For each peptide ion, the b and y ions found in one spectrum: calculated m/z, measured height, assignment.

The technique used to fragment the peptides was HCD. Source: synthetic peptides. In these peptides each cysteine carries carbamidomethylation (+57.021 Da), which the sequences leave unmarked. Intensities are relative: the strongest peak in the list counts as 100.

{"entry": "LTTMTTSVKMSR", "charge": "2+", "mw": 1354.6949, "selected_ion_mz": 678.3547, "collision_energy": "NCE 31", "MZ": [175.119, 215.139, 262.151, 316.187, 354.197, 393.191, 404.721, 447.227, 455.245, 482.263, 520.765, 521.286, 548.275, 571.289, 620.355, 621.813, 707.387, 808.435, 909.482, 1040.523, 1141.570, 1181.590, 1242.618], "y": [17, 19, 8, 12, 3, 15, 6, 3, 22, 5, 31, 30, 5, 80, 19, 46, 41, 63, 100, 45, 57, 3, 8], "annotation": ["y1", "b2", "y2", "b3", "y6 2+", "y3", "y7 2+", "b4", "y8 2+", "b9 2+", "y9 2+", "y4", "b5", "y10 2+", "y5", "y11 2+", "y6", "y7", "y8", "y9", "y10", "b11", "y11"]}

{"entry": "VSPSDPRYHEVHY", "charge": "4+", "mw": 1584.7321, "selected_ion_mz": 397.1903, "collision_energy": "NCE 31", "MZ": [182.081, 187.108, 319.140, 367.514, 418.208, 424.190, 434.867, 451.722, 467.218, 486.219, 502.241, 547.251, 550.767, 608.281, 651.797, 700.323, 847.373, 1168.538], "y": [34, 21, 45, 100, 10, 1, 1, 2, 12, 1, 2, 9, 99, 1, 8, 2, 1, 1], "annotation": ["y1", "b2", "y2", "y8 3+", "y3", "y6 2+", "y10 3+", "b8 2+", "y11 3+", "b5", "y7 2+", "y4", "y8 2+", "y9 2+", "y10 2+", "y11 2+", "y6", "b10"]}

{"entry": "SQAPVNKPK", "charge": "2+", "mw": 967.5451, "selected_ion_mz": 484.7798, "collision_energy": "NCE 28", "MZ": [147.113, 216.098, 244.166, 287.135, 341.716, 377.235, 682.425, 753.462], "y": [31, 84, 15, 32, 14, 11, 100, 77], "annotation": ["y1", "b2", "y2", "b3", "y6 2+", "y7 2+", "y6", "y7"]}

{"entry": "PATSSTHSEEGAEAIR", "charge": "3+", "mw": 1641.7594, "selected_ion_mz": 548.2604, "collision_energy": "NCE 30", "MZ": [169.097, 175.119, 270.145, 288.203, 341.661, 357.177, 359.240, 385.177, 449.699, 488.283, 514.220, 542.731, 545.257, 549.762, 559.320, 578.249, 600.286, 616.341, 643.802, 682.315, 687.318, 737.842, 745.384, 773.361, 874.427, 961.458, 1098.517, 1199.565], "y": [35, 7, 10, 1, 11, 2, 7, 9, 7, 6, 9, 3, 1, 14, 4, 2, 6, 22, 11, 2, 21, 100, 18, 77, 13, 28, 5, 1], "annotation": ["b2", "y1", "b3", "y2", "b7 2+", "b4", "y3", "b8 2+", "b9 2+", "y4", "b10 2+", "b11 2+", "b6", "y10 2+", "y5", "b12 2+", "y11 2+", "y6", "y12 2+", "b7", "y13 2+", "y14 2+", "y7", "y15 2+", "y8", "y9", "y10", "y11"]}

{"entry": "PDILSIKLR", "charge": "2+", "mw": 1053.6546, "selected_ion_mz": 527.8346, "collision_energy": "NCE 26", "MZ": [175.119, 213.087, 288.203, 308.711, 326.171, 365.253, 416.298, 421.795, 439.255, 479.308, 526.287, 529.382, 616.414, 639.371, 729.498, 842.582, 880.550, 957.609], "y": [11, 66, 8, 1, 62, 2, 15, 56, 18, 20, 7, 17, 100, 2, 74, 38, 5, 27], "annotation": ["y1", "b2", "y2", "y5 2+", "b3", "y6 2+", "y3", "y7 2+", "b4", "y8 2+", "b5", "y4", "y5", "b6", "y6", "y7", "b8", "y8"]}

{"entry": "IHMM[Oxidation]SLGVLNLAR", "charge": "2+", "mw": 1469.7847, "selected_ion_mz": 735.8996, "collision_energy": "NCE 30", "MZ": [175.119, 246.156, 251.150, 382.191, 473.283, 529.226, 610.828, 616.258, 679.358, 685.436, 729.342, 742.457, 786.364, 855.541, 885.432, 942.573, 1089.609, 1112.559, 1220.649], "y": [13, 3, 100, 36, 6, 7, 2, 2, 98, 6, 3, 44, 2, 15, 3, 37, 27, 2, 71], "annotation": ["y1", "y2", "b2", "b3", "y4", "b4", "y11 2+", "b5", "y12 2+", "y6", "b6", "y7", "b7", "y8", "b8", "y9", "y10", "b10", "y11"]}

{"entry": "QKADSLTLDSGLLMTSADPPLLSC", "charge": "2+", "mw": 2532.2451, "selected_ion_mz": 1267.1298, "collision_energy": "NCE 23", "MZ": [179.048, 266.081, 379.165, 443.225, 589.301, 643.341, 686.354, 744.389, 801.381, 857.473, 872.418, 959.450, 972.500, 1021.509, 1059.532, 1060.498, 1078.051, 1116.553, 1134.593, 1191.538, 1229.637, 1304.622, 1342.721, 1473.762, 1574.809, 1732.879, 1847.906], "y": [2, 5, 4, 3, 7, 3, 100, 2, 12, 5, 4, 4, 6, 4, 3, 5, 3, 2, 7, 5, 3, 3, 5, 5, 2, 4, 20], "annotation": ["y1", "y2", "y3", "b4", "y5", "b6", "y6", "b7", "y7", "b8", "y8", "y9", "b9", "b20 2+", "b10", "y10", "b21 2+", "b11", "b22 2+", "y11", "b12", "y12", "b13", "b14", "b15", "b17", "b18"]}

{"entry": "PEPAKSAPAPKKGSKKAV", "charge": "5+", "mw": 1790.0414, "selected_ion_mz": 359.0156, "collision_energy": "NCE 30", "MZ": [118.086, 189.123, 227.103, 262.147, 266.676, 305.663, 314.875, 317.218, 324.155, 341.182, 370.905, 389.708, 394.584, 395.193, 423.282, 425.227, 445.313, 466.293, 471.808, 489.972, 507.327, 523.287, 532.345, 555.853, 589.367, 591.372, 634.888, 681.357, 717.462, 845.557, 942.609], "y": [11, 11, 100, 4, 2, 5, 20, 11, 20, 85, 49, 8, 4, 22, 24, 2, 2, 4, 99, 5, 30, 6, 3, 36, 20, 4, 2, 3, 30, 8, 8], "annotation": ["y1", "y2", "b2", "b5 2+", "y5 2+", "b6 2+", "y9 3+", "y3", "b3", "b7 2+", "y11 3+", "b8 2+", "y12 3+", "b4", "y8 2+", "b9 2+", "y4", "y14 3+", "y9 2+", "y15 3+", "y10 2+", "b5", "y5", "y11 2+", "y6", "y12 2+", "y13 2+", "b7", "y7", "y8", "y9"]}